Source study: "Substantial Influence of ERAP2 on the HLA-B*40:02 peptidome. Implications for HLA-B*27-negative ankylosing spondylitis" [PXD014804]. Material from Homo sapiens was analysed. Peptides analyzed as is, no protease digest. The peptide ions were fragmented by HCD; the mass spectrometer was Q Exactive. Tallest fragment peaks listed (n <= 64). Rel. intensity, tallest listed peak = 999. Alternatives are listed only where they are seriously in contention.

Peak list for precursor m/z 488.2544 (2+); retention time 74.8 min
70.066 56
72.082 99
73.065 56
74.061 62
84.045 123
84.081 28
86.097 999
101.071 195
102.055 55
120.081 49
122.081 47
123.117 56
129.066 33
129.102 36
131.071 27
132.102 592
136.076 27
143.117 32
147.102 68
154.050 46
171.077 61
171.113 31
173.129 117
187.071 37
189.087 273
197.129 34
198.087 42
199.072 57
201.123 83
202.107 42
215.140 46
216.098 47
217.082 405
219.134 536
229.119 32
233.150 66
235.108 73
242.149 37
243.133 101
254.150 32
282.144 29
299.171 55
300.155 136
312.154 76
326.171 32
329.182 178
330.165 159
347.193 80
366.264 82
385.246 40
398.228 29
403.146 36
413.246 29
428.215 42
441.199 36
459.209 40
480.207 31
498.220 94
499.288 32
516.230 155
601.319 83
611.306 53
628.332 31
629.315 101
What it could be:
  SEIEGIQSL: confident, 99%
Modifications: none
Mass error: +2.3 ppm
Bonds covered: 7 of 8
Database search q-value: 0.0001
Fragment assignments:
70.066 56 ?
72.082 99 ?
73.065 56 ?
74.061 62 ?
84.045 123 E-18 immonium
84.081 28 ?
86.097 999 L/I immonium
101.071 195 Q immonium
102.055 55 E immonium
120.081 49 ?
122.081 47 ?
123.117 56 ?
129.066 33 ?
129.102 36 ?
131.071 27 ?
132.102 592 y1
136.076 27 ?
143.117 32 internal-GI-28
147.102 68 ?
154.050 46 ?
171.077 61 ?
171.113 31 internal-GI
173.129 117 ?
187.071 37 internal-EG
189.087 273 a2
197.129 34 ?
198.087 42 internal-QS-18
199.072 57 b2-18
201.123 83 y2-18
202.107 42 ?
215.140 46 internal-EI-28
216.098 47 internal-QS
217.082 405 b2
219.134 536 y2
229.119 32 ?
233.150 66 ?
235.108 73 ?
242.149 37 internal-IQ
243.133 101 internal-EI
254.150 32 ?
282.144 29 internal-IEG-18
299.171 55 internal-GIQ
300.155 136 internal-IEG
312.154 76 b3-18
326.171 32 ?
329.182 178 y3-18
330.165 159 b3
347.193 80 y3
366.264 82 ?
385.246 40 ?
398.228 29 ?
403.146 36 ?
413.246 29 ?
428.215 42 internal-EGIQ
441.199 36 b4-18
459.209 40 b4
480.207 31 ?
498.220 94 b5-18
499.288 32 y5-18
516.230 155 b5
601.319 83 a6
611.306 53 b6-18
628.332 31 y6-18
629.315 101 b6